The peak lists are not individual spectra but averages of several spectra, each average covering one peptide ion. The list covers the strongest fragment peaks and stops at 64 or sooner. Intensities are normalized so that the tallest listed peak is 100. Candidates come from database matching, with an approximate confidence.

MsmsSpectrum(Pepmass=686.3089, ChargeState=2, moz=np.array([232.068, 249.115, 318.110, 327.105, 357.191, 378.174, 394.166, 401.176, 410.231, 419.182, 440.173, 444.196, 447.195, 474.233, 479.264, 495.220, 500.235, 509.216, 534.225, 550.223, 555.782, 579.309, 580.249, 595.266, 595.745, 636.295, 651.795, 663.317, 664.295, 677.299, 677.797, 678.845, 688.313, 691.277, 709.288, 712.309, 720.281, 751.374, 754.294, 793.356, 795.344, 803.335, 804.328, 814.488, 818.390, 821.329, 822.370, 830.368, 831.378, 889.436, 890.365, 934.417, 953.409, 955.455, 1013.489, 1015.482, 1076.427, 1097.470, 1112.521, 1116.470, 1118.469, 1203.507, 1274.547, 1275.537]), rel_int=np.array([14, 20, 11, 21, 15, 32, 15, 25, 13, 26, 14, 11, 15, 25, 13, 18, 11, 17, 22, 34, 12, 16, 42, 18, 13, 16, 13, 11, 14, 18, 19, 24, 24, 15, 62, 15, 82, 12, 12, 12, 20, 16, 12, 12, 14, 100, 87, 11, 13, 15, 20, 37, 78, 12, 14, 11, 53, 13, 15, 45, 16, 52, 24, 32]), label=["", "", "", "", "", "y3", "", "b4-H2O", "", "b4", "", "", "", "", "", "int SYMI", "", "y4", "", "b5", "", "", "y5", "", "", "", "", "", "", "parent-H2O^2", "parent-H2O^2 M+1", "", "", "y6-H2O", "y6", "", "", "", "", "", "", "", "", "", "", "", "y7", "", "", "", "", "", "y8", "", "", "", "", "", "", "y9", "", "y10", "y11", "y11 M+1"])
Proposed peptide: PASYMIEAMC(cam)AK
Est. probability: 0.99
Mods: carbamidomethylation on C10
Elemental formula: C58H94N14O18S3
Monoisotopic mass: 1370.6033 Da
Explained intensity: 41%
Order not fixed by the main ion series: C10-K12

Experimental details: Taxonomy: Zea mays. Fragmentation by CID.